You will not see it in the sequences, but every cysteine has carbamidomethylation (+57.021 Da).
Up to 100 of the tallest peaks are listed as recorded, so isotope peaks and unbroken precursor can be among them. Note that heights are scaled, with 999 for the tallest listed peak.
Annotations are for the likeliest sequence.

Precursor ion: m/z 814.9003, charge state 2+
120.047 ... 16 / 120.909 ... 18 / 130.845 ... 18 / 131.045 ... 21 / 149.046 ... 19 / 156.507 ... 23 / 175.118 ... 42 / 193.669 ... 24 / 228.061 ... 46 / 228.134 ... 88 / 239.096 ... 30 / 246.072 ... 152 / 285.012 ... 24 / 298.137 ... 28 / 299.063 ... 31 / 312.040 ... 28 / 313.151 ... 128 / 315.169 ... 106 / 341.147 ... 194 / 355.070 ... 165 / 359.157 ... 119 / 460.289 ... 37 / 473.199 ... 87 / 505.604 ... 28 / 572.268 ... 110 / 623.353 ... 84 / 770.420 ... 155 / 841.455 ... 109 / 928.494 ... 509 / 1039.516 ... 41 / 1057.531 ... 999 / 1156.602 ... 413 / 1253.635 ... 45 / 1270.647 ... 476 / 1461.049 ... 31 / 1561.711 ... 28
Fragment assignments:
175.12,y1
460.29,y4
623.35,y5
770.42,y6
841.46,y7
928.49,y8
1057.53,y9
1156.60,y10
1270.65,y11
246.07,b2
359.16,b3
473.20,b4
572.27,b5
1039.52,y9-H2O
228.06,b2-H2O
341.15,b3-H2O
131.05,a1
228.13,int(LN)
315.17,int(SLN)
Sequences that fit: {"[+43.0058]-DSLNVESAFYTLAR": 0.80}
Neutral mass: 1627.786 Da

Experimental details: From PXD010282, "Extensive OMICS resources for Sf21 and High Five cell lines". Species listed for the study: Spodoptera frugiperda and Trichoplusia ni. Sample conditions: strain: High Five; material: cells; extract: tryptic peptides, high pH reversed-phase prefractionated; method: MaxQuant Andromeda peak list, HCD FTMS. The protease here was trypsin. The software merged each recognised isotope cluster into one peak at charge 1.